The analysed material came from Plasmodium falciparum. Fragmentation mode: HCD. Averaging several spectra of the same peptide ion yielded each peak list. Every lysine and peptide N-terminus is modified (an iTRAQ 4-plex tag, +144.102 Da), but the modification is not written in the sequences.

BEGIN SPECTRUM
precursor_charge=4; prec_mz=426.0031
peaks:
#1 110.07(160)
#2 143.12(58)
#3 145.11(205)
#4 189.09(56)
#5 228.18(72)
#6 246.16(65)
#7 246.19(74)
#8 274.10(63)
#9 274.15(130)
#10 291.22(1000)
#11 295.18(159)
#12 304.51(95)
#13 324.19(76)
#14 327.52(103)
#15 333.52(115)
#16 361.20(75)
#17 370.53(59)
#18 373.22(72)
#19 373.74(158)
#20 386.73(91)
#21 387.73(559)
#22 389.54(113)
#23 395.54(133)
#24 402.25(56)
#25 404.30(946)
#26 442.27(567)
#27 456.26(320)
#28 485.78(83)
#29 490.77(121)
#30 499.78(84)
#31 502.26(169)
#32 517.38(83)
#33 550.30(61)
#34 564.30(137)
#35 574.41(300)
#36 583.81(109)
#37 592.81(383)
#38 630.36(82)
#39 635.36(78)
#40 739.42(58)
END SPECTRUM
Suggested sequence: EVEKHSEGLLK (0.99)
PTMs: only the fixed ones
Chemical formula: C67[13C]9H129N18[15N]3O22
Theoretical neutral mass: 1699.9834 Da
Intensity explained: 74%
Source protein: Endoplasmic reticulum-resident calcium binding protein (ERC, Q8IIR7)
Location: 132-142
Taxon: Plasmodium falciparum
Order not shown by the fragments: none
Ions assigned:
imm. H 110.07
cleaved tag 145.11
a1 246.16
internal-SEG 274.10
b1 274.15
y1 291.22
b5 3+ 304.51
b6 3+ 333.52
b2 373.22
y6-H2O 2+ 386.73
b4 2+ 387.73
b8 3+ 395.54
internal-EK 402.25
y2 404.30
b5 2+ 456.26
b6-H2O 2+ 490.77
b6 2+ 499.78
b3 502.26
y3 517.38
b7 2+ 564.30
y4 574.41
b8-H2O 2+ 583.81
b8 2+ 592.81